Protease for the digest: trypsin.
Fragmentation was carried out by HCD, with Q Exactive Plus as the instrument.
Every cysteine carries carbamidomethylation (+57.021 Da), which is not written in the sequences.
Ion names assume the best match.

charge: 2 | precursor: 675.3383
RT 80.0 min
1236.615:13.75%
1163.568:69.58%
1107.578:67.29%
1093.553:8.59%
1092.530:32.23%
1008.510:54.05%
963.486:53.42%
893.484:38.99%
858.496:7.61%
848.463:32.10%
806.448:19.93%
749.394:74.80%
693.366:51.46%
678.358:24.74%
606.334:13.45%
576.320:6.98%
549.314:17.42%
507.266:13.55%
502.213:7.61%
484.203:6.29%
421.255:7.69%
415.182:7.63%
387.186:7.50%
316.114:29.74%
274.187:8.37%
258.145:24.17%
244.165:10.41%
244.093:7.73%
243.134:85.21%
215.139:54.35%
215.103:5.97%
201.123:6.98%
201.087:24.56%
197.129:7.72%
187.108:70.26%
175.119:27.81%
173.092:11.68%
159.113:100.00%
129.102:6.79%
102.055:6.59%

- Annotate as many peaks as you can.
  175.119 is y1 +R, 274.187 is y2 +V, 421.255 is y3 +F, 549.314 is y4 +Q, 678.358 is y5 +E, 749.394 is y6 +A, 848.463 is y7 +V, 963.486 is y8 +D, 1092.530 is y9 +E, 1163.568 is y10 +A, 187.108 is b2 +SV, 258.145 is b3 +A, 387.186 is b4 +E, 502.213 is b5 +D, 484.203 is b5-H2O, 159.113 is a2, 173.092 is internal AE-CO, 201.087 is internal AE, 215.103 is internal DV, 316.114 is internal AED, 415.182 is internal VAED, 102.055 is immonium E

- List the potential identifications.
  SVAEDVAEQFVR
Probability: 0.99
Alternative assignments: none in contention

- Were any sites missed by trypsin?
  Missed sites: 0.